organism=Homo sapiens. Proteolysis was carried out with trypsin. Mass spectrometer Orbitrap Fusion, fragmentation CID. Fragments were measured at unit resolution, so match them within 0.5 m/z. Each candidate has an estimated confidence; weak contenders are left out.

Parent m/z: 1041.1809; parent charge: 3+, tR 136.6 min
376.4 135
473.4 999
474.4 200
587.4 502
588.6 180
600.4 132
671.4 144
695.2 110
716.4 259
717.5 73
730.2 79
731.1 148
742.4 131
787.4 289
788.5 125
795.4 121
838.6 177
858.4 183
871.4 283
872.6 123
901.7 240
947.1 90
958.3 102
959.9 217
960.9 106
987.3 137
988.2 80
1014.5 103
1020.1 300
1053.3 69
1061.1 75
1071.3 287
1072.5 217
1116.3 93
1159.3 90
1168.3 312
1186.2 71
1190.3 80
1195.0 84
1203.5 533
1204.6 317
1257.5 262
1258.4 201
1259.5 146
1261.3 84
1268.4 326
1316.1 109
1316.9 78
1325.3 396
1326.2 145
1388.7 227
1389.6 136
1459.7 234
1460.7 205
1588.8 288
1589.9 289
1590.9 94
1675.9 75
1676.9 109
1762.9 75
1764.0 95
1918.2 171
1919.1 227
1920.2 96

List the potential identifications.
[+229.1629]-EAGIAAESLGEMAESSGVSEEAAENPK[+229.1629]
ID confidence: secure

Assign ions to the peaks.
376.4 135 y1
473.4 999 y2
474.4 200 y2 13C
587.4 502 y3
588.6 180 y3 13C
600.4 132 b4
671.4 144 b5
695.2 110 n/a
716.4 259 y4
717.5 73 y4 13C
730.2 79 b13^2
731.1 148 n/a
742.4 131 b6
787.4 289 y5
788.5 125 y5 13C
795.4 121 b14^2
838.6 177 b15^2
858.4 183 y6
871.4 283 b7
872.6 123 b7 13C
901.7 240 b17-H2O^2
947.1 90 n/a
958.3 102 b8
959.9 217 b18^2
960.9 106 n/a
987.3 137 y7
988.2 80 y7 13C
1014.5 103 n/a
1020.1 300 n/a
1053.3 69 n/a
1061.1 75 n/a
1071.3 287 n/a
1072.5 217 n/a
1116.3 93 n/a
1159.3 90 b22-H2O^2
1168.3 312 b22^2
1186.2 71 n/a
1190.3 80 n/a
1195.0 84 n/a
1203.5 533 y9
1204.6 317 y9 13C
1257.5 262 b11
1258.4 201 b11 13C
1259.5 146 n/a
1261.3 84 n/a
1268.4 326 b24^2
1316.1 109 b25-H2O^2
1316.9 78 n/a
1325.3 396 b25^2
1326.2 145 n/a
1388.7 227 b12
1389.6 136 b12 13C
1459.7 234 b13
1460.7 205 b13 13C
1588.8 288 b14
1589.9 289 b14 13C
1590.9 94 n/a
1675.9 75 b15
1676.9 109 n/a
1762.9 75 b16
1764.0 95 b16 13C
1918.2 171 n/a
1919.1 227 n/a
1920.2 96 n/a

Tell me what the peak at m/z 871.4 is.
Assignment for m/z 871.4: b7, i.e. the first 7 residues (EAGIAAE), charge 1+.